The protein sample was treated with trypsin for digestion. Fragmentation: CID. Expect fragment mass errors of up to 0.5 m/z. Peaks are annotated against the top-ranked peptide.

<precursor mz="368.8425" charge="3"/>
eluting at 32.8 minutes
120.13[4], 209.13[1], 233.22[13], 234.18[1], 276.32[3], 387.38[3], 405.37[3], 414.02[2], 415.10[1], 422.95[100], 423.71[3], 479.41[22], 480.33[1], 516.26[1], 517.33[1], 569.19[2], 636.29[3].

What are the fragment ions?
233.22: a2, 276.32: y2, 405.37: y3, 422.95: y7(2+), 479.41: y8(2+), 636.29: y5

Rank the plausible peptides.
FLAHC(+57.02)AEEK - 0.99

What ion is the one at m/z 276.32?
The ion y2 gives the peak at m/z 276.32; it corresponds to the last 2 residues (EK), charge 1+.